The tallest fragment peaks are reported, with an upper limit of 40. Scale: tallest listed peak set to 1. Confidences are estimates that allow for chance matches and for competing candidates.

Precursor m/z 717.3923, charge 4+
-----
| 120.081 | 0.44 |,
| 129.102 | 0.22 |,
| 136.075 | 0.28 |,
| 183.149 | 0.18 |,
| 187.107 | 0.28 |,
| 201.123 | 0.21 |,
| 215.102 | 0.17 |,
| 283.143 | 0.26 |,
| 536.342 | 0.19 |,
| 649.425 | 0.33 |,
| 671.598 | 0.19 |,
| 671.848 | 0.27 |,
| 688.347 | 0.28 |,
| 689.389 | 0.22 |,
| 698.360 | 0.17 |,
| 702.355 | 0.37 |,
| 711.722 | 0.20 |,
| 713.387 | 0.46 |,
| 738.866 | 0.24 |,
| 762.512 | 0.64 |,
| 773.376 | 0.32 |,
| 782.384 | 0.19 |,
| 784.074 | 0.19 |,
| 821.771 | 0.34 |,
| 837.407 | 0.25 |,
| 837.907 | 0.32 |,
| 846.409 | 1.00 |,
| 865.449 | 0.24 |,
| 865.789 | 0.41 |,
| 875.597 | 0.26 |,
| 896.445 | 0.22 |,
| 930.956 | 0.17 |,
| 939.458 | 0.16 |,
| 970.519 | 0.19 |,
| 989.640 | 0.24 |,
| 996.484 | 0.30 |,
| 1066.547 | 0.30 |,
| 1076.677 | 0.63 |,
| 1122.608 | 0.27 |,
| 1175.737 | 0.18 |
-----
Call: TGVC(+57.02)HLRLEPPDTSQVSNLLLYILK - 90%
Modified residues: carbamidomethylation on C4
Formula: C128H212N34O38S
Mass error: -0.8 ppm
Matched intensity: 61%
Observed mass: 2865.540 Da
Identified fragments:
129.102 y_1-H2O
136.075 Imm-Y
187.107 internal VS
536.342 y_4
649.425 y_5
688.347 b_12++
702.355 b_19+++
738.866 b_13++
762.512 y_6
773.376 b_14-H2O++
782.384 b_14++
837.407 b_15-H2O++
837.907 b_15-NH3++
846.409 b_15++
875.597 y_7
930.956 b_17-NH3++
939.458 b_17++
989.640 y_8
996.484 b_18++
1066.547 b_9
1076.677 y_9
1175.737 y_10

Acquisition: Sample details: run type: standard. The data were collected using HCD fragmentation. No biological sample was used; the peptides were synthesised.